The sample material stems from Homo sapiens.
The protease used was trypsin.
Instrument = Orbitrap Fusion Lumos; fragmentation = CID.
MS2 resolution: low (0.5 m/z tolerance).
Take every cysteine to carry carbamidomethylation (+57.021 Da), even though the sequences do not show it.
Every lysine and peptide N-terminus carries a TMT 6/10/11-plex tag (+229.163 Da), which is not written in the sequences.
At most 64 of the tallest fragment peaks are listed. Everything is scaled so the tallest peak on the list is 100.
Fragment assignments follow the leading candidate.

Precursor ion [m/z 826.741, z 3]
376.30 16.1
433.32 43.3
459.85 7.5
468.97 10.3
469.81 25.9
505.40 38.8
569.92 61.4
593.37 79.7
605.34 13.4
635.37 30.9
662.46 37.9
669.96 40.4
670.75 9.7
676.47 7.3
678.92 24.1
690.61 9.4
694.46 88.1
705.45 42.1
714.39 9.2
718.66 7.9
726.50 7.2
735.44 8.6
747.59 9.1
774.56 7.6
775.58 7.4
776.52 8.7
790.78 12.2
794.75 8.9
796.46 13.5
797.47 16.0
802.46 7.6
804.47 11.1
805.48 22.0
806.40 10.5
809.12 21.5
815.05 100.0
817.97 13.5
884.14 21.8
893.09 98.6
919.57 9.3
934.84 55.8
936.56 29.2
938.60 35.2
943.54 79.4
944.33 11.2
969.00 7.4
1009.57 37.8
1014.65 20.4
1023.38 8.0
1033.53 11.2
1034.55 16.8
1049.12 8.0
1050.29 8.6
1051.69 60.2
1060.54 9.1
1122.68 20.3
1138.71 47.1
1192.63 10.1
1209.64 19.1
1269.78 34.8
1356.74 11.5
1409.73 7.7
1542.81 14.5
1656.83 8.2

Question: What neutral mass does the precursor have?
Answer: Multiplying (m/z − 1.00728) by 3 gives a neutral mass of 2477.201 Da.

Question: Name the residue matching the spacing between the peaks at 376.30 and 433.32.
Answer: Observed difference: 57.02. Matching residue: glycine (G). Residue mass: 57.02.

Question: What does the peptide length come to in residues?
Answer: 18 amino acid residues.

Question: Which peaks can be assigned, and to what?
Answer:
- 376.30: y1
- 433.32: y2
- 593.37: y3
- 694.46: y4
- 936.56: y6
- 468.97: y6^2
- 1051.69: y7
- 1122.68: y8
- 1209.64: y9
- 605.34: y9^2
- 735.44: y11^2
- 662.46: b4
- 938.60: b6
- 469.81: b6^2
- 1009.57: b7
- 505.40: b7^2
- 1138.71: b8
- 569.92: b8^2
- 1269.78: b9
- 635.37: b9^2
- 1356.74: b10
- 678.92: b10^2
- 714.39: b11^2
- 1542.81: b12
- 1656.83: b13
- 893.09: b14^2
- 943.54: b15^2
- 676.47: y4-H2O
- 804.47: y5-H2O
- 805.48: y5-NH3
- 919.57: y6-NH3
- 459.85: y6-H2O^2
- 1033.53: y7-H2O
- 1034.55: y7-NH3
- 1192.63: y9-NH3
- 726.50: y11-H2O^2
- 669.96: b10-H2O^2
- 1409.73: b11-H2O
- 705.45: b11-H2O^2
- 884.14: b14-H2O^2
- 797.47: a5
- 1023.38: y16^2 or b16^2
- 806.40: y5-NH3 M+1

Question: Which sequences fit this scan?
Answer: GFEVYLAEMSADNQTCGK, probability 99%